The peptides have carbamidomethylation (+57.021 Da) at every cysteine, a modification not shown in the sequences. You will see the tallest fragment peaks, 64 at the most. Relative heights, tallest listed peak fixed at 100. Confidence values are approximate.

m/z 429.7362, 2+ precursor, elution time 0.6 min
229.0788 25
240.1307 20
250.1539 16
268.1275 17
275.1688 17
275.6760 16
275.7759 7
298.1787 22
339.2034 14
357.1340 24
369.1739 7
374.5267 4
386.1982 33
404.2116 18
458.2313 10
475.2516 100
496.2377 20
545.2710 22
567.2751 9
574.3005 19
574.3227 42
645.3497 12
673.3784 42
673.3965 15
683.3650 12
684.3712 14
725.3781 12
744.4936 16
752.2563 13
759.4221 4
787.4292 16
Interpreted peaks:
275.1688,y2
404.2116,y3
475.2516,y4
574.3227,y5
673.3965,y6
787.4292,y7
386.1982,y3-H2O
458.2313,y4-NH3
268.1275,b3-NH3
567.2751,b6-NH3
ID: ANVVAEQK (0.99)
Modifications: none
Formula: C36H63N11O13
Monoisotopic mass: 857.4607 Da
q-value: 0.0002

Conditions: The sample is from Flavobacterium johnsoniae. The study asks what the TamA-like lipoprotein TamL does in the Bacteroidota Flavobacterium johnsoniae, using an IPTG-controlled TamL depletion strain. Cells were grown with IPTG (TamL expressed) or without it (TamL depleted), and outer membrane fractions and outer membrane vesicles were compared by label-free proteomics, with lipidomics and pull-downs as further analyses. Conditions of this sample: medium: CYE medium. The sample was digested using trypsin. Tandem mass spectra were obtained on timsTOF Pro.